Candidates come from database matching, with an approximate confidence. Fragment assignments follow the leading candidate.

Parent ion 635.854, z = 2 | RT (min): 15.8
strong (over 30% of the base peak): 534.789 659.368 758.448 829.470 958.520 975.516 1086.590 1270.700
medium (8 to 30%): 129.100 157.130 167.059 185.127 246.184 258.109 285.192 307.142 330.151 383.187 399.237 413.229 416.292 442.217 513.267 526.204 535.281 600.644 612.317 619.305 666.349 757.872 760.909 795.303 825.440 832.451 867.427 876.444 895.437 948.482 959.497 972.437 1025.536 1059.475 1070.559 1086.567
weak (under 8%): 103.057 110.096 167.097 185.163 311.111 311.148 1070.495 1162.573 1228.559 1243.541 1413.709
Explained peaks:
- b2, 185.13
- y2, 246.18
- internal-QE, 258.11
- a3, 285.19
- y4, 416.29
- b5, 513.27
- y10-H2O^2, 534.79
- y10-NH3^2, 535.28
- y6, 659.37
- y7, 758.45
- y8, 829.47
- y9, 958.52
- b10, 1025.54
- y10, 1086.59
- parent, 1270.70
Peptide call: ALQEAVDQGIVK
Assignment confidence: very high, 99%
Next best: none in contention
Formula: C55H95N15O19; Calculated mass: 1269.6929 Da; Explained intensity: 53%; Bond coverage: 7 of 11

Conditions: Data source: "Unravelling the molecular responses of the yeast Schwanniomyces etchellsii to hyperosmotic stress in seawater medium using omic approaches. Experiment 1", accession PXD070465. Experimental condition: organism: Schwanniomyces etchellsii; strain: CECT 11406; material: yeast cells. The proteins were cleaved with trypsin. Instrument used: TripleTOF 6600+.